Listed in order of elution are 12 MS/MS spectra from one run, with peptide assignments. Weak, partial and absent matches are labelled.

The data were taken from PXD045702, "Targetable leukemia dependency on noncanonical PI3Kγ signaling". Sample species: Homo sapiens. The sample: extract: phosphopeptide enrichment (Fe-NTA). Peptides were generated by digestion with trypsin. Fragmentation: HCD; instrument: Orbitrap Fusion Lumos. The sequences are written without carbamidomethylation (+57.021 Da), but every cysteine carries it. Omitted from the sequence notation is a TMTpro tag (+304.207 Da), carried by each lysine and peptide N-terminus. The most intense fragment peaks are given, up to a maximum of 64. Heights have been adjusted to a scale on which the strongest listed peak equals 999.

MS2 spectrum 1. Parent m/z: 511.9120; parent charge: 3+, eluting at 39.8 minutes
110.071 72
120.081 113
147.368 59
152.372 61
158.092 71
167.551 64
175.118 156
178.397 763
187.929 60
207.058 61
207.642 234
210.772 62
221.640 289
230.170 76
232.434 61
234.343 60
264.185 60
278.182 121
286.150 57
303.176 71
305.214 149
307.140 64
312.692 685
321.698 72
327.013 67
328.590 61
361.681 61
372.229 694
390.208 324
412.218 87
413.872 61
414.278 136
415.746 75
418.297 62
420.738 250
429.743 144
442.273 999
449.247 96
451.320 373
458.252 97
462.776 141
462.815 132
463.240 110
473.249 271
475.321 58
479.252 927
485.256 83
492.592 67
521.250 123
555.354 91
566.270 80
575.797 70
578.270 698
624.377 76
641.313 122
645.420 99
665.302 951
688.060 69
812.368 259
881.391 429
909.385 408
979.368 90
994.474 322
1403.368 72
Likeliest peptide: HLS(+79.97)FSGMSGAR - 0.99
Observed mass: 1532.714 Da
Peak identities: 175.118 y1 | 303.176 y3 | 390.208 y4 | 521.250 y5 | 578.270 y6 | 665.302 y7 | 812.368 y8 | 979.368 y9 | 442.273 b1 | 221.640 b1^2+ | 555.354 b2 | 278.182 b2^2+ | 361.681 b3^2+ | 158.092 y1-NH3 | 286.150 y3-NH3 | 881.391 y9-H3PO4 | 994.474 y10-H3PO4 | 624.377 b3-H3PO4 | 312.692 b3-H3PO4^2+ | 429.743 b5-H3PO4^2+ | 458.252 b6-H3PO4^2+ | 414.278 a1 | 479.252 precursor-H3PO4^3+ | 110.071 immonium H | 120.081 immonium F | 305.214 tag ion

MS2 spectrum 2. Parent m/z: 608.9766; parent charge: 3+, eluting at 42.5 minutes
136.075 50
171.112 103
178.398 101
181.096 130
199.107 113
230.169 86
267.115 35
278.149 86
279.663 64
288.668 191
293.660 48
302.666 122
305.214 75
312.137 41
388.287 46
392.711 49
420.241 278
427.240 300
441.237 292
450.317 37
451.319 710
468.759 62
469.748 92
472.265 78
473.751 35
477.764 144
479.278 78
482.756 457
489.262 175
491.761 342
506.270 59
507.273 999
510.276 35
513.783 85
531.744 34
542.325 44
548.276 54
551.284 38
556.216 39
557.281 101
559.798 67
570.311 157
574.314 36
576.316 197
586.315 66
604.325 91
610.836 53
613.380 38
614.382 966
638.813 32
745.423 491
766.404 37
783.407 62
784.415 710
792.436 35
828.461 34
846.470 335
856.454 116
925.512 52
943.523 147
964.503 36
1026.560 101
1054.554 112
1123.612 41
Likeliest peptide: DSPPT(+79.97)PTMYK - 0.99
Observed mass: 1823.908 Da
Peak identities: 451.319 y1 | 614.382 y2 | 745.423 y3 | 846.470 y4 | 943.523 y5 | 472.265 y5^2+ | 420.241 b1 | 507.273 b2 | 604.325 b3 | 828.461 y4-H2O | 925.512 y5-H2O | 1026.560 y6-H3PO4 | 513.783 y6-H3PO4^2+ | 1123.612 y7-H3PO4 | 610.836 y8-H3PO4^2+ | 489.262 b2-H2O | 586.315 b3-H2O | 784.415 b5-H3PO4 | 479.278 a2 | 576.316 precursor-H3PO4^3+ | 171.112 int PT-CO | 181.096 int PT-H2O | 199.107 int PT | 136.075 immonium Y | 305.214 tag ion

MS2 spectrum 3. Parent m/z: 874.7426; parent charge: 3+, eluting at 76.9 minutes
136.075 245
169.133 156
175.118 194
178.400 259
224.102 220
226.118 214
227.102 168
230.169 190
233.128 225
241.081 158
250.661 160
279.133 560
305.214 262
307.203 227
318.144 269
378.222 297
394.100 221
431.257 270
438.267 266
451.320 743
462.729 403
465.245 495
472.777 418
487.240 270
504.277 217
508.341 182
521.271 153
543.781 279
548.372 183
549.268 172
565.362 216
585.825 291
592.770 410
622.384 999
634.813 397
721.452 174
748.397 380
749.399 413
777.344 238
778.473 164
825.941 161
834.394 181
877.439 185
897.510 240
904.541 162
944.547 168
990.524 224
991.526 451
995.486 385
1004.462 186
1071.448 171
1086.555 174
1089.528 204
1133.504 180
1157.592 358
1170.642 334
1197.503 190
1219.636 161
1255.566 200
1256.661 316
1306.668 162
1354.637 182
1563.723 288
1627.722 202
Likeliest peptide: GS(+79.97)PLNAAPYGIESM(+15.99)SQDTEVR - 0.90
Observed mass: 2621.206 Da
Peak identities: 175.118 y1 | 504.277 y4 | 834.394 y7 | 1197.503 y10 | 1627.722 y14 | 995.486 b7 | 1004.462 y9-CH4SO | 1133.504 y10-CH4SO | 1563.723 y14-CH4SO | 431.257 b2-H3PO4 | 897.510 b7-H3PO4 | 136.075 immonium Y | 305.214 tag ion

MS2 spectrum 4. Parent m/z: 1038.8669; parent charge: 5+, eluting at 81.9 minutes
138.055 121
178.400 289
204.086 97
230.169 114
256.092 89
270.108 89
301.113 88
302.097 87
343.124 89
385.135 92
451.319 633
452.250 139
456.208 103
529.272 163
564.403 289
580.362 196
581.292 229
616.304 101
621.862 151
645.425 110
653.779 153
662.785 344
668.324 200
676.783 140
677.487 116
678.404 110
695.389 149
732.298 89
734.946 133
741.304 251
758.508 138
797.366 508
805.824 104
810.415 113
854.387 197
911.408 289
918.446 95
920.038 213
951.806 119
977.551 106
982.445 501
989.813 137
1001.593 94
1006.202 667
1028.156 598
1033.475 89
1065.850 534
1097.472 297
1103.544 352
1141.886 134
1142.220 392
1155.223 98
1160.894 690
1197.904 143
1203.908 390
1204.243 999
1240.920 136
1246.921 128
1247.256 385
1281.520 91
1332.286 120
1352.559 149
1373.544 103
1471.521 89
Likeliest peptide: MES(+79.97)EGGADDSAEEGDLLDDDDNEDRGDDQLELIKDDEK - 0.85
Observed mass: 5189.298 Da
Peak identities: 451.319 y1 | 580.362 y2 | 695.389 y3 | 810.415 y4 | 621.862 y5^2+ | 678.404 y6^2+ | 734.946 y7^2+ | 920.038 y10^2+ | 977.551 y11^2+ | 732.298 b3

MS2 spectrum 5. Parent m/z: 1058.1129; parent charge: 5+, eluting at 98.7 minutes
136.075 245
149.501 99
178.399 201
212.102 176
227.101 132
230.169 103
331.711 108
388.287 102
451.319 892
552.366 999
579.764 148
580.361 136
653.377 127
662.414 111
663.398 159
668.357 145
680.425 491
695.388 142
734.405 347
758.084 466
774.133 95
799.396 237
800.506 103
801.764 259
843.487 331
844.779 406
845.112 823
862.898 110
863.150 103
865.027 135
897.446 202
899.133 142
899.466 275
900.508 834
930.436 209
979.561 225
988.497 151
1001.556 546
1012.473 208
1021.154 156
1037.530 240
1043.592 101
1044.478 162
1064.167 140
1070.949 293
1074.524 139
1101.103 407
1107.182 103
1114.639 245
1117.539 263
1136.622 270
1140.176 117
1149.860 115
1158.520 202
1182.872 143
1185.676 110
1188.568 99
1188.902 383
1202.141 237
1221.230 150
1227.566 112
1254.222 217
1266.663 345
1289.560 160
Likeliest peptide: KKGELMENDQDAMEYS(+79.97)S(+79.97)EEEEVDLQTALTGYQTK - 0.40 or KKGELMENDQDAMEYSS(+79.97)EEEEVDLQT(+79.97)ALTGYQTK - 0.25 or KKGELMENDQDAMEYS(+79.97)SEEEEVDLQT(+79.97)ALTGYQTK - 0.20 or KKGELMENDQDAMEY(+79.97)SS(+79.97)EEEEVDLQTALTGYQTK - 0.05
Observed mass: 5285.528 Da
Peak identities (first sequence): 451.319 y1 | 552.366 y2 | 680.425 y3 | 843.487 y4 | 900.508 y5 | 1001.556 y6 | 1114.639 y7 | 1185.676 y8 | 800.506 b6^2+ | 865.027 b7^2+ | 979.561 b9^2+ | 653.377 b9^3+ | 1043.592 b10^2+ | 1101.103 b11^2+ | 734.405 b11^3+ | 1136.622 b12^2+ | 758.084 b12^3+ | 1202.141 b13^2+ | 801.764 b13^3+ | 1266.663 b14^2+ | 844.779 b14^3+ | 899.133 b15^3+ | 662.414 y3-H2O | 663.398 y3-NH3 | 331.711 y3-H2O^2+ | 136.075 immonium Y | 845.112 b14^3+ isotope | 899.466 b15^3+ isotope

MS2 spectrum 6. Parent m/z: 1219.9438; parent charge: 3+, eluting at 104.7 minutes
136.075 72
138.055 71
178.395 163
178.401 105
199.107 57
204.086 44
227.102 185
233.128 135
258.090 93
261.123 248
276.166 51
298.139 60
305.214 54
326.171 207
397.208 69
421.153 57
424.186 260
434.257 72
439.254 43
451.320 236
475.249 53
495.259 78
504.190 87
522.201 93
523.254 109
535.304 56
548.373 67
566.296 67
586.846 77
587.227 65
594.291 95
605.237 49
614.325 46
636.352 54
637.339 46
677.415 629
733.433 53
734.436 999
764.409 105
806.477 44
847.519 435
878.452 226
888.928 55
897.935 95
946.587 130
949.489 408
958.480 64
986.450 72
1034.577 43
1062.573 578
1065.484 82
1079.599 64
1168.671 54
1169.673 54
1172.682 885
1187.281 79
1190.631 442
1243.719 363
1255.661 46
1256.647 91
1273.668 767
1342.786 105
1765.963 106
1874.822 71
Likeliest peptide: ETTQNALQT(+79.97)PCYTPYYVAPEVLGPEK - 0.95
Observed mass: 3656.810 Da
Peak identities: 451.320 y1 | 677.415 y3 | 734.436 y4 | 847.519 y5 | 946.587 y6 | 1172.682 y8 | 586.846 y8^2+ | 1243.719 y9 | 1342.786 y10 | 1765.963 y13 | 434.257 b1 | 535.304 b2 | 636.352 b3 | 764.409 b4 | 878.452 b5 | 949.489 b6 | 1062.573 b7 | 1190.631 b8 | 1273.668 b9-H3PO4 | 1874.822 b13-H2O | 1034.577 a7 | 1187.281 precursor-H3PO4^3+ | 199.107 int TP | 227.102 int PE | 233.128 int PY-CO | 258.090 int PC | 261.123 int PY | 298.139 int APE | 326.171 int PEV | 397.208 int VAPE | 421.153 int PCY | 424.186 int PYY | 439.254 int PEVL | 522.201 int PCYT | 523.254 int PYYV | 594.291 int PYYVA | 136.075 immonium Y | 305.214 tag ion

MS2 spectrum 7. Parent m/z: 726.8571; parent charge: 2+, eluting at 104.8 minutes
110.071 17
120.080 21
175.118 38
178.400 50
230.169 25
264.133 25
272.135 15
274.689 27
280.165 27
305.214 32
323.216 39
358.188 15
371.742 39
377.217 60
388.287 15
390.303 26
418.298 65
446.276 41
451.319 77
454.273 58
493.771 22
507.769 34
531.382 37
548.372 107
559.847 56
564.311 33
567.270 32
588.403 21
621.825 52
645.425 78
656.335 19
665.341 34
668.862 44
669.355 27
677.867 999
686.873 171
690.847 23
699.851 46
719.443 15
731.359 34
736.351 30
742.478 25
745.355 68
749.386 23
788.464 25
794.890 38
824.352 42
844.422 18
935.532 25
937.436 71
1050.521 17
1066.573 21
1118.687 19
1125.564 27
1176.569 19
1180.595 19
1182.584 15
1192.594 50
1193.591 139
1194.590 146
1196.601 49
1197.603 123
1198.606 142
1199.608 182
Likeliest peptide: LLGMS(+79.97)FMNR - 0.99
Observed mass: 1451.700 Da
Peak identities: 175.118 y1 | 567.270 y4 | 418.298 b1 | 531.382 b2 | 588.403 b3 | 719.443 b4 | 272.135 y2-NH3 | 824.352 y7-H3PO4 | 937.436 y8-H3PO4 | 788.464 b5-H3PO4 | 935.532 b6-H3PO4 | 1066.573 b7-H3PO4 | 390.303 a1 | 677.867 precursor-H3PO4^2+ | 120.080 immonium F | 305.214 tag ion

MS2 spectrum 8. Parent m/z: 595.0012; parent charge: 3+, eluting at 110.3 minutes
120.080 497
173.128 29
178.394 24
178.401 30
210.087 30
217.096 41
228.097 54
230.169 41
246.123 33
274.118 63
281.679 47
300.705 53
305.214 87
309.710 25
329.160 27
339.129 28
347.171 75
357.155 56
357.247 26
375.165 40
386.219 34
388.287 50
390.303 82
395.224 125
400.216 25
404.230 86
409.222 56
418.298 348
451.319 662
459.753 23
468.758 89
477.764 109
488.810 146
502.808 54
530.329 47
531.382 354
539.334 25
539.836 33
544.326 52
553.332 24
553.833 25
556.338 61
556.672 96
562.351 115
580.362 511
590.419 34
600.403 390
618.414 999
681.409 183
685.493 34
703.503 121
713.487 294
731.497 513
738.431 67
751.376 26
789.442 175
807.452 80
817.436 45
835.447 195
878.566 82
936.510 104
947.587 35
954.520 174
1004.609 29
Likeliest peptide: IISIFS(+79.97)GTEK - 0.99
Observed mass: 1781.982 Da
Peak identities: 451.319 y1 | 580.362 y2 | 681.409 y3 | 738.431 y4 | 418.298 b1 | 531.382 b2 | 618.414 b3 | 731.497 b4 | 878.566 b5 | 562.351 y2-H2O | 281.679 y2-H2O^2+ | 807.452 y5-H3PO4 | 404.230 y5-H3PO4^2+ | 954.520 y6-H3PO4 | 477.764 y6-H3PO4^2+ | 600.403 b3-H2O | 713.487 b4-H2O | 947.587 b6-H3PO4 | 1004.609 b7-H3PO4 | 390.303 a1 | 590.419 a3 | 703.503 a4 | 120.080 immonium F | 305.214 tag ion

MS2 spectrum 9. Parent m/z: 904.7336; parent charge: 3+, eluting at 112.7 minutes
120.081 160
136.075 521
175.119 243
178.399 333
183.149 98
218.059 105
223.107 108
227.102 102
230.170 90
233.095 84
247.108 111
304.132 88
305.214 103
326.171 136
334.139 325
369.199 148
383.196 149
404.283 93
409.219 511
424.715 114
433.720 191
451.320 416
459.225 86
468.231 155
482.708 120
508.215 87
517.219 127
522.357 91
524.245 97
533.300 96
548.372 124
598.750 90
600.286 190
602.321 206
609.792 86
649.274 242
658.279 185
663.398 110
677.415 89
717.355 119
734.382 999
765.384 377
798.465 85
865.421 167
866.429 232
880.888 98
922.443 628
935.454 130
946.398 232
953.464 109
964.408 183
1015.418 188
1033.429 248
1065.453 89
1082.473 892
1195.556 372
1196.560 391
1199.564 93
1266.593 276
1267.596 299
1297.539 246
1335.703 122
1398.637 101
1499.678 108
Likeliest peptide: NNS(+79.97)YTSYTMAICGMPLDSFR - 0.99
Observed mass: 2711.179 Da
Peak identities: 175.119 y1 | 409.219 y3 | 524.245 y4 | 734.382 y6 | 865.421 y7 | 922.443 y8 | 1082.473 y9 | 1195.556 y10 | 1266.593 y11 | 533.300 b2 | 964.408 b5 | 717.355 y6-NH3 | 1065.453 y9-NH3 | 602.321 b3-H3PO4 | 765.384 b4-H3PO4 | 866.429 b5-H3PO4 | 946.398 b5-H2O | 953.464 b6-H3PO4 | 1033.429 b6-H2O | 1297.539 b8-H2O | 218.059 int CG | 233.095 int TM | 304.132 int TMA | 326.171 int PLD | 120.081 immonium F | 136.075 immonium Y | 305.214 tag ion | 1196.560 y10 isotope | 1267.596 y11 isotope

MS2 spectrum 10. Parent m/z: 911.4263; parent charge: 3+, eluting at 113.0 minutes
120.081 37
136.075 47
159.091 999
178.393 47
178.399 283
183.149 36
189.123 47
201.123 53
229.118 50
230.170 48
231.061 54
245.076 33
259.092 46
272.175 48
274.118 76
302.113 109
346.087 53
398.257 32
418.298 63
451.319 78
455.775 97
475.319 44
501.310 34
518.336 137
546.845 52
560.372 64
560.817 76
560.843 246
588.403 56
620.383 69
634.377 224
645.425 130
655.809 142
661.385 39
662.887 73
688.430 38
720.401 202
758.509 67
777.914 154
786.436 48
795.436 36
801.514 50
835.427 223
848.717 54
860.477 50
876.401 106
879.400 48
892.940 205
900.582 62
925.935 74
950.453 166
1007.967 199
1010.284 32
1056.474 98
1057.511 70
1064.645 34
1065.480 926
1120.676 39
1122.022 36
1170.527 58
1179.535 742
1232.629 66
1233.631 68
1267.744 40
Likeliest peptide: GRPPPTPLFGDDDDDDDIDWLG - 0.99
Observed mass: 2731.257 Da
Peak identities: 189.123 y2 | 518.336 b2 | 455.775 b6^2+ | 1120.676 b8 | 560.843 b8^2+ | 1267.744 b9 | 634.377 b9^2+ | 662.887 b10^2+ | 720.401 b11^2+ | 777.914 b12^2+ | 835.427 b13^2+ | 892.940 b14^2+ | 950.453 b15^2+ | 1007.967 b16^2+ | 1065.480 b17^2+ | 1122.022 b18^2+ | 1179.535 b19^2+ | 501.310 b2-NH3 | 1056.474 b17-H2O^2+ | 1170.527 b19-H2O^2+ | 201.123 int DI-CO | 229.118 int DI | 231.061 int DD | 274.118 int DW-CO | 302.113 int DW | 346.087 int DDD | 120.081 immonium F | 159.091 immonium W

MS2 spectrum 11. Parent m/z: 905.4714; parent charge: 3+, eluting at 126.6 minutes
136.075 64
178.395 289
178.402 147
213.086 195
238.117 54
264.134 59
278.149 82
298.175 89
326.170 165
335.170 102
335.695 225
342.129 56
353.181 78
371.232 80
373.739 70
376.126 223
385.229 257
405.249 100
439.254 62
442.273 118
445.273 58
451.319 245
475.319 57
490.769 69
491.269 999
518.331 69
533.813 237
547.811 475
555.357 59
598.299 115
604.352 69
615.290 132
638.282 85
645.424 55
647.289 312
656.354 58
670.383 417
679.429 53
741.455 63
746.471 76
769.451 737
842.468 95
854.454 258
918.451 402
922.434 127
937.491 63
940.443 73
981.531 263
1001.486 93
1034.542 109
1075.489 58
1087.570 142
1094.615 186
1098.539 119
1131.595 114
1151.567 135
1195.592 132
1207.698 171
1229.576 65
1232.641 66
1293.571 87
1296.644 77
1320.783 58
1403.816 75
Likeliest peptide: HLDVPDIIITPPT(+79.97)PTGMM(+15.99)LPR - 0.55 or HLDVPDIIITPPT(+79.97)PTGM(+15.99)MLPR - 0.40
Observed mass: 2713.392 Da
Peak identities (first sequence): 918.451 y8 | 1293.571 y11 | 647.289 y11^2+ | 442.273 b1 | 555.357 b2 | 670.383 b3 | 335.695 b3^2+ | 769.451 b4 | 385.229 b4^2+ | 981.531 b6 | 491.269 b6^2+ | 1094.615 b7 | 547.811 b7^2+ | 1207.698 b8 | 604.352 b8^2+ | 1320.783 b9 | 656.354 y6-CH4SO | 854.454 y8-CH4SO | 1001.486 y9-H3PO4 | 1098.539 y10-H3PO4 | 1195.592 y11-H3PO4 | 1229.576 y11-CH4SO | 598.299 y11-H3PO4^2+ | 615.290 y11-CH4SO^2+ | 638.282 y11-H2O^2+ | 1296.644 y12-H3PO4 | 1403.816 b10-H2O | 741.455 a4 | 213.086 int PD | 326.170 int PDI | 376.126 int PPT(+79.97) | 439.254 int PDII

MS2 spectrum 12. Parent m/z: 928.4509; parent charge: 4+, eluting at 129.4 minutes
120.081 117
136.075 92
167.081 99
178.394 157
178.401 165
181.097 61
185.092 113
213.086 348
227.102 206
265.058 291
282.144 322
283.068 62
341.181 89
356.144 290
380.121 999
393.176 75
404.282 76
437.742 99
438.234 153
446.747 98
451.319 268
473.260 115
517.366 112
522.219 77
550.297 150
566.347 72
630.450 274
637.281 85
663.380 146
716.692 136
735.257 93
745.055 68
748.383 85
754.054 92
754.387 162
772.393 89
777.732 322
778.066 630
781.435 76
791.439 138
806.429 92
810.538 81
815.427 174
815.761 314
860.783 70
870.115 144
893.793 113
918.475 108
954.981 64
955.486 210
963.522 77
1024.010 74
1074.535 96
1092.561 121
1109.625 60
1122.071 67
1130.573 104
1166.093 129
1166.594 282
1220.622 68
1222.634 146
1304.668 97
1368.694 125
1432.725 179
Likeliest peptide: GGMIQTAEQYQFLHHTLALYAGQLPEEPS(+79.97)P - 0.90
Observed mass: 3709.774 Da
Peak identities: 283.068 y2 | 380.121 y3 | 735.257 y6 | 550.297 b3 | 663.380 b4 | 791.439 b5 | 963.522 b7 | 1092.561 b8 | 1220.622 b9 | 954.981 b14^2+ | 1130.573 b17^2+ | 754.054 b17^3+ | 1166.093 b18^2+ | 777.732 b18^3+ | 1222.634 b19^2+ | 815.427 b19^3+ | 185.092 y2-H3PO4 | 265.058 y2-H2O | 282.144 y3-H3PO4 | 637.281 y6-H3PO4 | 1122.071 b17-NH3^2+ | 356.144 int PEE | 120.081 immonium F | 136.075 immonium Y | 754.387 b17^3+ isotope | 778.066 b18^3+ isotope | 815.761 b19^3+ isotope | 1166.594 b18^2+ isotope